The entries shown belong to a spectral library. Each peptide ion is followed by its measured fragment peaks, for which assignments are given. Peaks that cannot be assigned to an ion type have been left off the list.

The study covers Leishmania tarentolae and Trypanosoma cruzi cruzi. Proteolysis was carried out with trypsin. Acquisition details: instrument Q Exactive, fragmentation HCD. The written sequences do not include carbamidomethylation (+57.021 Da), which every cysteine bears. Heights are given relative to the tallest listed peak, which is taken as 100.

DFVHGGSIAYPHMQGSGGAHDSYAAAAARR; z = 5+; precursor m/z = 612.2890
235.1079,73 a2
237.1336,17 VH internal
260.1063,13 MQ internal
263.1027,100 b2
269.1054,15 HM internal
362.1708,10 b3
396.8677,24 y11+++
468.7549,53 y9++
471.2337,26 a4
499.2310,43 b4
526.2676,52 y10++
556.2519,13 b5
594.7969,19 y11++
638.6283,23 y19+++
670.9790,29 y20+++
687.3330,21 y14++
700.3079,25 b7
749.0171,11 y22+++
759.3636,44 y16++
795.3766,26 b8-H2O
813.3848,19 b8
814.8837,14 y17-NH3++
823.3948,29 y17++
884.4270,81 b9
888.9171,33 y18++
935.4202,11 b19++
936.4921,10 y9
1005.9704,13 y20++
1019.4983,13 a10
1047.4918,47 b10
Match confidence: 99%

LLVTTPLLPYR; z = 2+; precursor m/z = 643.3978
136.0757,3 Y immonium
173.1283,4 VT-CO internal
175.1196,5 y1
183.1129,6 VT-H2O internal
183.1488,2 PL-CO internal
185.0919,7 TT-H2O internal
185.1648,4 LV-CO internal
199.1803,79 a2
201.1232,8 VT internal
203.1027,2 TT internal
211.1442,5 PL internal
213.1597,4 LV internal
227.1751,100 b2
284.1599,8 VTT-H2O internal
294.1805,2 TPL-H2O internal
296.1966,5 LVT-H2O internal
302.1707,2 VTT internal
312.1916,2 TPL internal
314.2076,2 LVT internal
324.2282,3 PLL internal
326.2436,10 b3
379.7312,9 y6++
409.2798,5 b4-H2O
418.2091,10 y3-NH3
421.2477,4 y7-H2O++
427.2909,4 b4
430.2579,1 y7++
435.2347,19 y3
510.3294,6 b5-H2O
528.3400,2 b5
548.3188,7 y4
661.4033,5 y5
741.4275,2 y6-NH3
758.4556,97 y6
859.5020,25 y7
960.5500,67 y8
1041.6047,2 y9-H2O
1059.6190,39 y9
1172.6925,3 y10
Match confidence: 99%

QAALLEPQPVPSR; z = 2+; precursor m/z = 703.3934
101.0713,8 a1
157.1338,5 AL-CO internal
172.1078,12 a2
175.1191,6 y1
182.0923,10 b2-H2O
183.0760,4 b2-NH3
185.1284,10 AL internal
199.1804,3 LL-CO internal
200.1028,26 b2
226.1192,9 PQ internal
227.1758,2 LL internal
243.1340,5 LE internal
244.1404,2 y2-H2O
253.1290,11 b3-H2O
254.1128,8 b3-NH3
256.1652,7 AAL internal
271.1399,35 b3
298.2124,2 ALL internal
342.1775,3 y3-NH3
356.2281,4 a4
359.2033,24 y3
366.2134,11 b4-H2O
367.1971,23 b4-NH3
369.2503,3 AALL internal
384.2224,11 b4
422.2381,5 PQPV internal
479.2979,5 b5-H2O
480.2809,7 b5-NH3
497.3066,3 b5
555.3244,17 y5
608.3384,7 b6-H2O
694.8842,2 precursor-NH3++
780.4361,100 y7
891.4619,4 y8-H2O
909.4786,33 y8
1022.5632,29 y9
1135.6471,13 y10
1206.6832,16 y11
Match confidence: 99%